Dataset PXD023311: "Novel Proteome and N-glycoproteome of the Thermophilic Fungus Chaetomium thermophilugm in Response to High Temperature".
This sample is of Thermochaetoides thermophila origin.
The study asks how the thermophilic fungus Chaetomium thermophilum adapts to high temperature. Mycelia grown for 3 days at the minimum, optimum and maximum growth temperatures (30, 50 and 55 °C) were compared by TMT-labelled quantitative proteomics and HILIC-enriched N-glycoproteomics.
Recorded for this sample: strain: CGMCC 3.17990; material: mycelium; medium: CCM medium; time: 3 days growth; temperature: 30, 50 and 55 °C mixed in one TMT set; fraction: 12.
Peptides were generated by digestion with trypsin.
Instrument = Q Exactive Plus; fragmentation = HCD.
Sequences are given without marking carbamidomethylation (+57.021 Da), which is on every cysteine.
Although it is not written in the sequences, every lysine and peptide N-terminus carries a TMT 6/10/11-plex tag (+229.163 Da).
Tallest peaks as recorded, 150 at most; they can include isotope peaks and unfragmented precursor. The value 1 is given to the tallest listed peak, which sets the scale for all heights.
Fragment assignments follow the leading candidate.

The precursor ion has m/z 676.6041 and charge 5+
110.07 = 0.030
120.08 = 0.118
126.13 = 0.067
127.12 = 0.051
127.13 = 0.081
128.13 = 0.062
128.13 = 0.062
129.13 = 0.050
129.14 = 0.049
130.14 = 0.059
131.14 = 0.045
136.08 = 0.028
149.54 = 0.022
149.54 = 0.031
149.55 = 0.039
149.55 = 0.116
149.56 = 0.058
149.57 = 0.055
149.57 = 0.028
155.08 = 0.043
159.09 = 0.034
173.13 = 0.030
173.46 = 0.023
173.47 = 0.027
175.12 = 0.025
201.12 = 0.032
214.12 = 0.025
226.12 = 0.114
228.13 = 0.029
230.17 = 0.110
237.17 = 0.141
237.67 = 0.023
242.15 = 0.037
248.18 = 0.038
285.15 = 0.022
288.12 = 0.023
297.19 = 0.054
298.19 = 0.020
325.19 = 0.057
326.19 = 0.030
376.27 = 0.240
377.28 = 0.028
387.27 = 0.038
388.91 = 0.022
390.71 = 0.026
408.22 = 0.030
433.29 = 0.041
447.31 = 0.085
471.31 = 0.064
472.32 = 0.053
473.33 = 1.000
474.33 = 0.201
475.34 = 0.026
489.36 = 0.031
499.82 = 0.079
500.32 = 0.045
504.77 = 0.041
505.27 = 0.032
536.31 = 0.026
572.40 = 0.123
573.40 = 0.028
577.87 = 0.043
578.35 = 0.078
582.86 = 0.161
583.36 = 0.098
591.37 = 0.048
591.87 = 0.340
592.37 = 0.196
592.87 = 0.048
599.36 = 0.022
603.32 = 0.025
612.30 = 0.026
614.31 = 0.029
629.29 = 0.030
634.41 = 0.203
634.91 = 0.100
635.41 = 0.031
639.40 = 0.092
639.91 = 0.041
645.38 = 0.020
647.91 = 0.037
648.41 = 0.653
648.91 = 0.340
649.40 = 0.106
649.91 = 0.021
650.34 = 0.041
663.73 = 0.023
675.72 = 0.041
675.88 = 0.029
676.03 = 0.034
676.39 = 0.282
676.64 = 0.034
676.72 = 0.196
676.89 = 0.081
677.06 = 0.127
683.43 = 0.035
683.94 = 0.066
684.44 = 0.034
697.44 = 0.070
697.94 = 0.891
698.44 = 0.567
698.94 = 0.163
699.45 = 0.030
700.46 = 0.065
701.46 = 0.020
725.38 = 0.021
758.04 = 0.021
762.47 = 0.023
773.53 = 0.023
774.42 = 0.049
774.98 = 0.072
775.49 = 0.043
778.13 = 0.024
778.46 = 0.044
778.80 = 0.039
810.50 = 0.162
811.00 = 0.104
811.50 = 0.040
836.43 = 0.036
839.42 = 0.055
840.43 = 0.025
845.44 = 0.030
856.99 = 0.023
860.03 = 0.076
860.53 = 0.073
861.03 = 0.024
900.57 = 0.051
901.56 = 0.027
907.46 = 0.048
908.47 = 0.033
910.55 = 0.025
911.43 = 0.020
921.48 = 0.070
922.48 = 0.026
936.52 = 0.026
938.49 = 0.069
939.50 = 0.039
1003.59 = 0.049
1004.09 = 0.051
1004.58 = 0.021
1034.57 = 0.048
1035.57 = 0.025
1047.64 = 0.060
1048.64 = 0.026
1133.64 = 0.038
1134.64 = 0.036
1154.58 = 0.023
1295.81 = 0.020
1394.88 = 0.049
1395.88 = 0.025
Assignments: y2 473.33, b10(2+) 697.94, b9(2+) 648.41, b10(2+)+i 698.44, b8(2+) 591.87, b9(2+)+i 648.91, y1 376.27, y2+i 474.33, b8(2+)+i 592.37, b10(2+)+2i 698.94, b13(2+) 810.50, b8-18(2+) 582.86, y2(2+) 237.17, y3 572.40, imm(F) 120.08, internal PAG 226.12, intact tag 230.17, b9(2+)+2i 649.40, b13(2+)+i 811.00, b8-18(2+)+i 583.36, b9-18(2+) 639.40, tag reporter 127.13, b6(2+) 499.82, b14(2+) 860.03, b14(2+)+i 860.53, b12(2+) 774.98, tag reporter 126.13, y4 700.46, b5(2+) 471.31, tag reporter 128.13, tag reporter 128.13, y7 1047.64, tag reporter 130.14, internal QVP 325.19, y6 900.57, b17(2+)+i 1004.09, tag reporter 127.12, tag reporter 129.13, b10 1394.88, tag reporter 129.14, b17(2+) 1003.59, b8(2+)+2i 592.87, b6(2+)+i 500.32, tag reporter 131.14, b12(2+)+i 775.49, internal GP 155.08, b9-18(2+)+i 639.91, b13(2+)+2i 811.50, b3(2+) 387.27, internal LQ 242.15, y4-17 683.43, internal SL 201.12, b10(2+)+3i 699.45, internal SL-28 173.13, internal LN 228.13, y1+i 377.28, y3+i 573.40, y2+2i 475.34, y7+i 1048.64, internal NV 214.12, b10+i 1395.88, b15(2+) 910.55, b14(2+)+2i 861.03, internal TEG 288.12, b3 773.53, y2(2+)+i 237.67, internal GLN 285.15, b9(2+)+3i 649.91, b17(2+)+2i 1004.58, y4+i 701.46, b9 1295.81
Matches:
1. SVKPAGPSLVPGAVTEGLNVFSLQVPK (99%)
Molecular formula: C147[13C]12H263N34[15N]3O42; Bond coverage: 17 of 26; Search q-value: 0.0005; Protein: Pyruvate dehydrogenase complex protein X component, mitochondrial (CTHT_0025050, G0S5Q0); Position in protein: 390-416; Neutral mass: 3377.984 Da; Order taken from the database: S1-K3, P4-A5, P7-S8, P11-G12, E16-G17, L18-V20, S22-L23